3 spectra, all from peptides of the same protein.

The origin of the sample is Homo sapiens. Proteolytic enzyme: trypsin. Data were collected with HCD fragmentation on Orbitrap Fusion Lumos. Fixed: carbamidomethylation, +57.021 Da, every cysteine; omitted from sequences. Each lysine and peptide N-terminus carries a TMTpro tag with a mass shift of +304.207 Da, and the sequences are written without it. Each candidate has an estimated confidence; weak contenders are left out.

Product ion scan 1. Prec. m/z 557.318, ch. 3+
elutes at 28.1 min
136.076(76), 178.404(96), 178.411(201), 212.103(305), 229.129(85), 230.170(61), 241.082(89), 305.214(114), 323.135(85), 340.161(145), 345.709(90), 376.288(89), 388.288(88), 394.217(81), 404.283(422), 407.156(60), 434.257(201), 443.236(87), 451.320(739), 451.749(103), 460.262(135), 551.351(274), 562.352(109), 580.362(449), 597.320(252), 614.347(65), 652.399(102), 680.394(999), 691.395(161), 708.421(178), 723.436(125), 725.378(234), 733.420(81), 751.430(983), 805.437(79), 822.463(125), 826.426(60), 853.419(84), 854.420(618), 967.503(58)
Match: VFEAPNQEK (0.99)
What each peak is:
  212.10 int(PN)
  305.21 intact tag
  340.16 int(PNQ)
  345.71 y3-H2O++
  376.29 a1
  404.28 b1
  451.32 y1
  451.75 y5-NH3++
  460.26 y5++
  551.35 b2
  562.35 y2-H2O
  580.36 y2
  652.40 a3
  680.39 b3
  691.40 y3-NH3
  708.42 y3
  723.44 a4
  733.42 b4-H2O
  751.43 b4
  805.44 y4-NH3
  822.46 y4

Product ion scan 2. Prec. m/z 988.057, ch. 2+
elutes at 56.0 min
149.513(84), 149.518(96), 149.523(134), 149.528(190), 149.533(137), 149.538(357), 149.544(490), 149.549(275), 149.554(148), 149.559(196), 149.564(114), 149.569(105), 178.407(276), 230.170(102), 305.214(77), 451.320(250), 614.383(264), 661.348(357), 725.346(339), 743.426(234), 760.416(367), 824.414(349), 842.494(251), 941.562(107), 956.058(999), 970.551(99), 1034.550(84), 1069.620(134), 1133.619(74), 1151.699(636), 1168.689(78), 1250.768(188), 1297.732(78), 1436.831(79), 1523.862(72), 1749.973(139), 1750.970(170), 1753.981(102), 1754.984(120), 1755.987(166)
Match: M[+15.9949]SADVPLVVEYK (0.99)
What each peak is:
  305.21 intact tag
  451.32 y1
  614.38 y2
  661.35 b4-CH4SO
  725.35 b4
  743.43 y3
  760.42 b5-CH4SO
  824.41 b5
  842.49 y4
  941.56 y5
  956.06 precursor-CH4SO++
  970.55 b7-CH4SO
  1034.55 b7
  1069.62 b8-CH4SO
  1133.62 b8
  1151.70 y7
  1168.69 b9-CH4SO
  1250.77 y8
  1297.73 b10-CH4SO
  1436.83 y10
  1523.86 y11

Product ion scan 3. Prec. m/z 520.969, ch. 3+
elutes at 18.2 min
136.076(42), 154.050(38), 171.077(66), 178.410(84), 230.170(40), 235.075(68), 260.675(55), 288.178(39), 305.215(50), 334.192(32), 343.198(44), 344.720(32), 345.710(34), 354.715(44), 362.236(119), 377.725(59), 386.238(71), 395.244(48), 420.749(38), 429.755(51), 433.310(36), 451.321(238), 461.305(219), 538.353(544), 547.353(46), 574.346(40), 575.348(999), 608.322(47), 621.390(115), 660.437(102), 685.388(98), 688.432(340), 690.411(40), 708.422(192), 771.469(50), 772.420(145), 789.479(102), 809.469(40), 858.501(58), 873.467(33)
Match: GVNLTSM[+15.9949]SK (0.99)
What each peak is:
  235.08 int(SM[+15.9949])
  260.68 y2-H2O++
  305.22 intact tag
  334.19 y3-H2O++
  343.20 y3++
  362.24 b1
  433.31 a2
  451.32 y1
  461.31 b2
  538.35 y2
  547.35 a3
  575.35 b3
  621.39 y3-CH4SO
  660.44 a4
  685.39 y3
  688.43 b4
  708.42 y4-CH4SO
  771.47 b5-H2O
  772.42 y4
  789.48 b5
  809.47 y5-CH4SO
  858.50 b6-H2O
  873.47 y5

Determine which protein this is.
Proliferating cell nuclear antigen (PCNA, P12004).

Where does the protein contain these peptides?
GVNLTSMSK (69-77), VFEAPNQEK (102-110), MSADVPLVVEYK (229-240).

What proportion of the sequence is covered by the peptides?
Coverage = 30/261 residues = 11%.